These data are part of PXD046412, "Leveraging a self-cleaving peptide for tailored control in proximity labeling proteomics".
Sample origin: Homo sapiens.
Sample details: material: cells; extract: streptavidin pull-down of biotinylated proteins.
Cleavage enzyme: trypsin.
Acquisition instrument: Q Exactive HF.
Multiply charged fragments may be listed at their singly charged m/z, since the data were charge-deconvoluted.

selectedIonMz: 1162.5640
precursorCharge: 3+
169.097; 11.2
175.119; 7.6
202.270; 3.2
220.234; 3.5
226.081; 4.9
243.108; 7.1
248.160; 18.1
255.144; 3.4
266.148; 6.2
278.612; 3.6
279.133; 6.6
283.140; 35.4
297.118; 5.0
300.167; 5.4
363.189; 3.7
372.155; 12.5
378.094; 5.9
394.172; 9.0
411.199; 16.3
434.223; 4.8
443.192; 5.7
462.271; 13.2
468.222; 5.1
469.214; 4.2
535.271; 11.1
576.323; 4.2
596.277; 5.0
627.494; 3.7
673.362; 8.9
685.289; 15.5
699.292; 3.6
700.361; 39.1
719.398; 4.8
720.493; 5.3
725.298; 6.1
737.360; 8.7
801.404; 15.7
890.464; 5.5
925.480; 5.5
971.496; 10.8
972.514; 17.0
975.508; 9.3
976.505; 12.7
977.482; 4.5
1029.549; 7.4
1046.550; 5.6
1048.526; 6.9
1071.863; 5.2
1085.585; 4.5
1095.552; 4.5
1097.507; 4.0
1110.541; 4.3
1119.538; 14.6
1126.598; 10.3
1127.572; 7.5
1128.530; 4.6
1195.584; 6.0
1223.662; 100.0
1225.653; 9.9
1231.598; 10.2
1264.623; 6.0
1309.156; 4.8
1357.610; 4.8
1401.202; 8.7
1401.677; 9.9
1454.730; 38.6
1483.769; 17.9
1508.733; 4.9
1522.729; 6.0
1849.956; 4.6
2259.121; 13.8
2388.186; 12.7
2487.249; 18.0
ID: [Gln->pyro-Glu]-QYPANQGQEVEYFVAGTHPYPPGPGVALTADTK (prob. 99%)
Modified residues: cyclisation to pyroglutamate on the N-terminus
Precursor mass error: +3.6 ppm
Share of listed intensity explained: 46%
Bond coverage: 17 of 32
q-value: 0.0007
Protein: Pleiotropic regulator 1 (PLRG1, O43660)
Position in protein: 81-113
Measured neutral mass: 3484.670 Da
What each peak is: 248.16 y(2), 363.19 y(3), 434.22 y(4), 535.27 y(5), 719.40 y(7), 1029.55 y(11), 1126.60 y(12), 1223.66 y(13), 1483.77 y(15), 1849.96 y(19), 925.48 y(19)++, 1048.53 y(21)++, 2259.12 y(22), 2388.19 y(23), 2487.25 y(24), 1401.20 y(27)++, 372.16 b(3), 443.19 b(4), 685.29 b(6), 725.30 b(7)-NH3, 283.14 int PAN, 411.20 int PANQ, 468.22 int PANQG, 596.28 int PANQGQ